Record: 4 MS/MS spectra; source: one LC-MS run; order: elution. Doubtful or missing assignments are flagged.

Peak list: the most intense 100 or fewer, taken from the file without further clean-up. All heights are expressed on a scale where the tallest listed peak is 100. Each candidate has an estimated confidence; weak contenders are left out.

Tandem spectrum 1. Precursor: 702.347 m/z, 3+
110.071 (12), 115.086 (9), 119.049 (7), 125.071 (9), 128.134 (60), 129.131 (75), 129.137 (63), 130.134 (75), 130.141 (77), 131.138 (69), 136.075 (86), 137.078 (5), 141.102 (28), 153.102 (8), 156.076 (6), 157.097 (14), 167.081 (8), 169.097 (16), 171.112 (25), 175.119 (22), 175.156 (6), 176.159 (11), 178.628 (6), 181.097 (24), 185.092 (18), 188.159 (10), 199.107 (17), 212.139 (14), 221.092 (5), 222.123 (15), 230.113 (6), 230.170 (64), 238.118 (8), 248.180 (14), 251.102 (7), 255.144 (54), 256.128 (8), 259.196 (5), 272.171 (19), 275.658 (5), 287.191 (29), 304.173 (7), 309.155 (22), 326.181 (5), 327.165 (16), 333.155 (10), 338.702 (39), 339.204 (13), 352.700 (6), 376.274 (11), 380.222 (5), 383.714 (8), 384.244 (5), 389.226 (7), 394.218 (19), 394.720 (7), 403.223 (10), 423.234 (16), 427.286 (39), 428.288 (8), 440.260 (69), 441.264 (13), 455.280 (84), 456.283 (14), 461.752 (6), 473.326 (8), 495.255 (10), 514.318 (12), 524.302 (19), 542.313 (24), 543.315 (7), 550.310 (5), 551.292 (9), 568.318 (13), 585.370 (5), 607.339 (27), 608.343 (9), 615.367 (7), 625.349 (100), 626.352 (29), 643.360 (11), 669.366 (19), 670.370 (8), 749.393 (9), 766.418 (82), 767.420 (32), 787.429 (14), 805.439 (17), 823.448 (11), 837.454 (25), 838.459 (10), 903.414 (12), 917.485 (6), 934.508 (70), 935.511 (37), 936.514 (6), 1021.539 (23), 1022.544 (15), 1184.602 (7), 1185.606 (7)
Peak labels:
175.12 y1
272.17 y2
440.26 y4
568.32 y5
669.37 y6
766.42 y7
383.71 y7²⁺
837.45 y8
934.51 y9
1021.54 y10
1184.60 y11
287.19 b1
384.24 b2
455.28 b3
542.31 b4
255.14 y2-NH3
326.18 y3-NH3
423.23 y4-NH3
551.29 y5-NH3
749.39 y7-NH3
917.49 y9-NH3
524.30 b4-H2O
625.35 b5-H3PO4
823.45 b7-H3PO4
903.41 b7-H2O
259.20 a1
427.29 a3
514.32 a4
141.10 int PA-CO
157.10 int SP-CO
167.08 int SP-H2O
169.10 int PA
171.11 int PT-CO
181.10 int PT-H2O
185.09 int SP
199.11 int PT
230.11 int TQ
238.12 int PAS-H2O
251.10 int YS
256.13 int PAS
309.16 int PTQ-H2O
327.17 int PTQ
495.26 int PAPTQ
136.08 Y immonium
230.17 whole tag
128.13 reporter
129.13 reporter
129.14 reporter
130.13 reporter
130.14 reporter
131.14 reporter
137.08 Y immonium+i
428.29 a3+i
441.26 y4+i
456.28 b3+i
543.32 b4+i
626.35 b5-H3PO4+i
670.37 y6+i
767.42 y7+i
838.46 y8+i
935.51 y9+i
936.51 y9+2i
1022.54 y10+i
1185.61 y11+i
ID: (tmt)-GPAST(ph)PTYSPAPTQPAPR (0.75); (tmt)-GPASTPT(ph)YSPAPTQPAPR (0.20)
The site of the modification is ambiguous.
Neutral mass: 2104.019 Da

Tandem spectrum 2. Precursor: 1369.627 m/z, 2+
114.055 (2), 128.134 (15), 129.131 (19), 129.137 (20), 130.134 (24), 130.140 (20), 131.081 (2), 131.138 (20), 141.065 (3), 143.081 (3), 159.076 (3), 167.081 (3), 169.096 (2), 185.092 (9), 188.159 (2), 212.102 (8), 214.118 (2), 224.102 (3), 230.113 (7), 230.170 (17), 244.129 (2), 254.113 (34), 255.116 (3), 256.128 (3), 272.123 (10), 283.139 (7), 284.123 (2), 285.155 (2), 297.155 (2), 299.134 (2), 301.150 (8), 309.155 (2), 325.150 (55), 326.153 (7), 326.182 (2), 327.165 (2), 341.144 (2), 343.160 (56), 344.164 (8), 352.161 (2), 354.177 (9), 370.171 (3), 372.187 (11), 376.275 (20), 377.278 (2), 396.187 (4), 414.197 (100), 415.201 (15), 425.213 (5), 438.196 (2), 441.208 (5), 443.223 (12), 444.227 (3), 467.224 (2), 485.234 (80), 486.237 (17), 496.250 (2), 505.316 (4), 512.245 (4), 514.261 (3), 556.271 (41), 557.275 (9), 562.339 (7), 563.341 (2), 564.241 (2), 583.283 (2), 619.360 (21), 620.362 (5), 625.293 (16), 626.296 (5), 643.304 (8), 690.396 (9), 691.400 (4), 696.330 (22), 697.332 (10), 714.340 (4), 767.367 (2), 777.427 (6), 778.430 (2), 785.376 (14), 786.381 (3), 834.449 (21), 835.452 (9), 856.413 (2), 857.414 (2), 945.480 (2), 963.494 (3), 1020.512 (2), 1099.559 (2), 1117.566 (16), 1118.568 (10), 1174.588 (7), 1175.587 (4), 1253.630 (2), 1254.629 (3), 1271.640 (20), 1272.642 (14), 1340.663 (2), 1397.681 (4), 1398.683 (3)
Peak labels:
376.28 y1
505.32 y2
562.34 y3
619.36 y4
690.40 y5
777.43 y6
834.45 y7
963.49 y8
1020.51 y9
1117.57 y10
1174.59 y11
1271.64 y12
114.06 b1
185.09 b2
272.12 b3
343.16 b4
414.20 b5
485.23 b6
556.27 b7
643.30 b8
714.34 b9
785.38 b10
856.41 b11
945.48 y8-H2O
1099.56 y10-H2O
1253.63 y12-H2O
1340.66 y13-H3PO4
1397.68 y14-H3PO4
167.08 b2-H2O
254.11 b3-H2O
325.15 b4-H2O
396.19 b5-H2O
467.22 b6-H2O
625.29 b8-H2O
696.33 b9-H2O
767.37 b10-H2O
244.13 a3
131.08 int AS-CO
141.07 int AS-H2O
143.08 int AA
159.08 int AS
212.10 int GPG
214.12 int AAA
230.11 int ASA
284.12 int PGE
285.16 int AAAA
301.15 int ASAA
309.16 int PGPG
341.14 int GPGE
438.20 int PGPGE
230.17 whole tag
128.13 reporter
129.13 reporter
129.14 reporter
130.13 reporter
130.14 reporter
131.14 reporter
255.12 b3-H2O+i
326.15 b4-H2O+i
344.16 b4+i
377.28 y1+i
415.20 b5+i
486.24 b6+i
557.28 b7+i
563.34 y3+i
620.36 y4+i
626.30 b8-H2O+i
691.40 y5+i
697.33 b9-H2O+i
778.43 y6+i
786.38 b10+i
835.45 y7+i
857.41 b11+i
1118.57 y10+i
1175.59 y11+i
1254.63 y12-H2O+i
1272.64 y12+i
1398.68 y14-H3PO4+i
ID: (ac)-AASAAAASAAAASAASGS(ph)PGPGEGSAGGEK(tmt) (0.95)
Matched intensity: 92%
Neutral mass: 2737.239 Da

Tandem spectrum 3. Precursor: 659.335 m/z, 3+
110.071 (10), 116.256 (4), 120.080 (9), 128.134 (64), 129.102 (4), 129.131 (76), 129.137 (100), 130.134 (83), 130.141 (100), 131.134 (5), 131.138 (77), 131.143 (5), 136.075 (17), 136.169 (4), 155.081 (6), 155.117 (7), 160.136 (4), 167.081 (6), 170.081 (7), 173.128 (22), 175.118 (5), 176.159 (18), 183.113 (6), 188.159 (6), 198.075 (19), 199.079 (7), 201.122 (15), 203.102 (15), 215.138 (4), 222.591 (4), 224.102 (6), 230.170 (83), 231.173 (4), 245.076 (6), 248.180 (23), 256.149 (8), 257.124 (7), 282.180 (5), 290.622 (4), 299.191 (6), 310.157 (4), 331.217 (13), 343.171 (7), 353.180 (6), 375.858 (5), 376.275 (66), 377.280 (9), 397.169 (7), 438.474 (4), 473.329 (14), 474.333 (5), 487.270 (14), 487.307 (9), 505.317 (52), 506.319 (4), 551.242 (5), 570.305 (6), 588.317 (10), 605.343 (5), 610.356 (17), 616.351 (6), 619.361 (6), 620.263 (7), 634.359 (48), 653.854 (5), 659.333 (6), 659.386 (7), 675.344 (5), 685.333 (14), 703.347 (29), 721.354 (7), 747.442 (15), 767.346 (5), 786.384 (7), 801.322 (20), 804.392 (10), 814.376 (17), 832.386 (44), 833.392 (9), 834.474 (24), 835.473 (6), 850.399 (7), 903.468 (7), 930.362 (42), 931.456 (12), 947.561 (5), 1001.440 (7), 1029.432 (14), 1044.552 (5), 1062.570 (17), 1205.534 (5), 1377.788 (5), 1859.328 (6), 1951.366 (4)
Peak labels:
376.28 y1
505.32 y2
634.36 y3
747.44 y4
834.47 y5
947.56 y6
331.22 b1
801.32 b5
930.36 b6
1029.43 b7
487.31 y2-H2O
616.35 y3-H2O
487.27 b3-H3PO4
588.32 b4-H3PO4
703.35 b5-H3PO4
832.39 b6-H3PO4
931.46 b7-H3PO4
1001.44 a7
659.33 precursor³⁺
173.13 int LS-CO
183.11 int LS-H2O
201.12 int LS
245.08 int DE
230.17 whole tag
128.13 reporter
129.13 reporter
129.14 reporter
130.13 reporter
130.14 reporter
131.13 reporter
131.14 reporter
131.14 reporter
231.17 whole tag+i
377.28 y1+i
506.32 y2+i
833.39 b6-H3PO4+i
835.47 y5+i
ID: (tmt)-TSS(ph)TDEVLSLEEK(tmt) (0.45); (tmt)-TS(ph)STDEVLSLEEK(tmt) (0.40); (tmt)-TSST(ph)DEVLSLEEK(tmt) (0.10)
The site of the modification is ambiguous.
Neutral mass: 1974.983 Da

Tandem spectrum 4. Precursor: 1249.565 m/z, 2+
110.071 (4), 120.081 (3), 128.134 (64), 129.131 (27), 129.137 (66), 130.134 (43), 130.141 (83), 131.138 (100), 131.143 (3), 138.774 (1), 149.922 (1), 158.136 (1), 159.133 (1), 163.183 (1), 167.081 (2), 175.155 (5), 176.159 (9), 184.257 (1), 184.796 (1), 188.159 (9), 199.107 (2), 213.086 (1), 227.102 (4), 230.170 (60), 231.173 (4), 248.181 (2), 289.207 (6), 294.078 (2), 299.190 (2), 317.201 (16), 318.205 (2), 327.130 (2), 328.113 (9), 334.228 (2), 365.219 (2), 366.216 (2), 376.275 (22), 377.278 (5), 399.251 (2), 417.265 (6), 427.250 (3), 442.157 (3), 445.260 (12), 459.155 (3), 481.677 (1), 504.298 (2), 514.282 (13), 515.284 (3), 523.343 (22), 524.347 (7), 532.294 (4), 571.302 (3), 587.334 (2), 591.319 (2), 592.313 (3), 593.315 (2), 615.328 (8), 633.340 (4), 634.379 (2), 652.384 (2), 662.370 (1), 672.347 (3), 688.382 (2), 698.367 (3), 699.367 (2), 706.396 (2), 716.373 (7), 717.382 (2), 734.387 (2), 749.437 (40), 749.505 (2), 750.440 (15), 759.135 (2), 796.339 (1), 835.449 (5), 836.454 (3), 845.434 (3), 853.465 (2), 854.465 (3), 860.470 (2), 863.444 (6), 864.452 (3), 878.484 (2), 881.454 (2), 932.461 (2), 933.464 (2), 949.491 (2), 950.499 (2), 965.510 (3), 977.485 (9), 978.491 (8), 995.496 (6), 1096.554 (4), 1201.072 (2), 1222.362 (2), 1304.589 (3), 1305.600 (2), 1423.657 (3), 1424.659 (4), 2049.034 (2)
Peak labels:
376.28 y1
523.34 y2
652.38 y3
749.44 y4
878.48 y5
965.51 y6
1096.55 y7
1423.66 y10
317.20 b1
445.26 b2
532.29 b3
633.34 b4
634.38 y3-H2O
860.47 y5-H2O
427.25 b2-H2O
514.28 b3-H2O
615.33 b4-H2O
716.37 b5-H3PO4
796.34 b5-H2O
863.44 b6-H3PO4
977.49 b7-H3PO4
1304.59 b10-H3PO4
289.21 a1
417.27 a2
504.30 a3
199.11 int EP-CO
213.09 int PD
227.10 int EP
327.13 int NPD
328.11 int PDD
442.16 int NPDD
459.16 int PDDM
120.08 F immonium
230.17 whole tag
128.13 reporter
129.13 reporter
129.14 reporter
130.13 reporter
130.14 reporter
131.14 reporter
131.14 reporter
231.17 whole tag+i
318.21 b1+i
377.28 y1+i
515.28 b3-H2O+i
524.35 y2+i
717.38 b5-H3PO4+i
750.44 y4+i
864.45 b6-H3PO4+i
978.49 b7-H3PO4+i
1305.60 b10-H3PO4+i
1424.66 y10+i
ID: (tmt)-SQSTT(ph)FNPDDMSEPEFK(tmt) (0.90); (tmt)-SQST(ph)TFNPDDMSEPEFK(tmt) (0.05)
The site of the modification is ambiguous.
Matched intensity: 86%
Neutral mass: 2497.115 Da

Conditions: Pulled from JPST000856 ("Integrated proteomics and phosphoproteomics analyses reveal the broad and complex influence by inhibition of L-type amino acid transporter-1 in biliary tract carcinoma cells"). The sample originates from Homo sapiens. Recorded for this sample: strain: KKU-100; material: biliary tract cancer cells; extract: IMAC phosphopeptide enrichment. Digestion was done with trypsin. Source instrument: Q Exactive.